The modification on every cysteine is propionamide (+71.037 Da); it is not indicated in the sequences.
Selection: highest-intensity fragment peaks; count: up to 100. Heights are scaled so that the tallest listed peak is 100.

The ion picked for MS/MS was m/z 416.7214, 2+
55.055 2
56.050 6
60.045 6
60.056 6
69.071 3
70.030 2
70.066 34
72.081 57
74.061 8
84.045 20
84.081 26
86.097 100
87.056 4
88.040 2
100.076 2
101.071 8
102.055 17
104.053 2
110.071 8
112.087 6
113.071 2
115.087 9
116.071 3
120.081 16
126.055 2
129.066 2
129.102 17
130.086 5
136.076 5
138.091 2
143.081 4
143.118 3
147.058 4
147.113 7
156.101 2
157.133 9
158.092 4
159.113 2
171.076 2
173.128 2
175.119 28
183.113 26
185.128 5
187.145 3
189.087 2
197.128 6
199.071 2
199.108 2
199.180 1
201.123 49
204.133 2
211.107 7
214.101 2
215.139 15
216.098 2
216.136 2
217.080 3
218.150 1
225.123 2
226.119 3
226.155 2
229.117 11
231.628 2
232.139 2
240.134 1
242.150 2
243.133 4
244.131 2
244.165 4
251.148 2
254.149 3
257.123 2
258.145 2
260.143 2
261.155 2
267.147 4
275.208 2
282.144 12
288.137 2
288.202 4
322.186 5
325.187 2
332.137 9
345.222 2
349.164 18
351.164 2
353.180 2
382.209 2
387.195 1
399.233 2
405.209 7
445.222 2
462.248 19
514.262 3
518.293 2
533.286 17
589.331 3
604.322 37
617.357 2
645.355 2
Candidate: EVAALCR
Certainty: 95%
Mods: only the fixed ones
Formula: C34H61N11O11S
Share of listed intensity explained: 57%
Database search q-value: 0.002
Source protein: X-ray repair cross-complementing protein 6 (XRCC6, P12956)
Protein positions: 393-399
Organism: Homo sapiens
Precursor neutral mass: 831.428 Da
Order taken from the database: E1-V2
Peak annotations:
* 72.081 = imm(V)
* 84.045 = imm(E-H2O)
* 86.097 = imm(L/I)
* 102.055 = a1
* 112.087 = imm(R-NH3)
* 115.087 = int AA-CO
* 143.081 = int AA
* 157.133 = int AL-CO
* 158.092 = y1-NH3
* 175.119 = y1
* 185.128 = int AL
* 201.123 = a2
* 211.107 = b2-H2O
* 229.117 = b2
* 242.150 = int VAA
* 260.143 = int LC-CO
* 267.147 = y4++
* 282.144 = b3-H2O
* 288.137 = int LC
* 332.137 = y2-NH3
* 349.164 = y2
* 353.180 = b4-H2O
* 445.222 = y3-NH3
* 462.248 = y3
* 533.286 = y4
* 604.322 = y5

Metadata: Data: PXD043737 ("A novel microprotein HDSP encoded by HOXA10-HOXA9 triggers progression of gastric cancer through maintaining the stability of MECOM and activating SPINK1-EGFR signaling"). Sample species: Homo sapiens. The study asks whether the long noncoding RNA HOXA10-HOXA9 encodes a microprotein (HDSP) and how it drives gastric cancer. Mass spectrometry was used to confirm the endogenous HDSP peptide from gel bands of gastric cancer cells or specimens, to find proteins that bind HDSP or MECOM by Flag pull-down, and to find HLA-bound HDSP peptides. Digestion: trypsin. Mass spectrometer Q Exactive HF, fragmentation HCD.